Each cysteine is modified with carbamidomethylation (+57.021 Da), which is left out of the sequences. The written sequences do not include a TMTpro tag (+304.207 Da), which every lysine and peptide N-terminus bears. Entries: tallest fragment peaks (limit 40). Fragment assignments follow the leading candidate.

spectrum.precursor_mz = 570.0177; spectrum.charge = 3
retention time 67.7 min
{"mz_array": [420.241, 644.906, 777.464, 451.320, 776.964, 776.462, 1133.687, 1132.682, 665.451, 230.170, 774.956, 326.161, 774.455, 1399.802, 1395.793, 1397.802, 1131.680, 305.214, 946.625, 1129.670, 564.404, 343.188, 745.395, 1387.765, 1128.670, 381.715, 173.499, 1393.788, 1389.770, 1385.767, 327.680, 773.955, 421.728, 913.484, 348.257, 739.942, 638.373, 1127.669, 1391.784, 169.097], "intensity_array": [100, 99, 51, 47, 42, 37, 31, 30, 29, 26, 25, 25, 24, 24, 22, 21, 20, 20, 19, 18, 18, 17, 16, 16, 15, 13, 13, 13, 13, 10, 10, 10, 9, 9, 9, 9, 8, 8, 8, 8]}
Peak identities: 451.320 -> y1, 564.404 -> y2, 665.451 -> y3, 946.625 -> y6, 644.906 -> y8(2+), 420.241 -> b1, 381.715 -> b3(2+), 745.395 -> b3-NH3, 421.728 -> b4-NH3(2+), 913.484 -> b5-NH3, 305.214 -> cleaved tag
Likeliest peptide: DWRPAITIK [0.99]
Mods: only the fixed ones; Calculated monoisotopic mass: 1707.0329 Da; Precursor mass error: -0.9 ppm; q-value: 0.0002; From protein: SUMO-conjugating enzyme UBC9 (Ube2i, P63281); Order taken from the database: W2-R3, P4-I6

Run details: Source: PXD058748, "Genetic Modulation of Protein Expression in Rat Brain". The specimen is from Rattus norvegicus. Conditions of this sample: material: whole brain. The digest was prepared with trypsin. Instrument used: Orbitrap Fusion. Fragmentation used: HCD.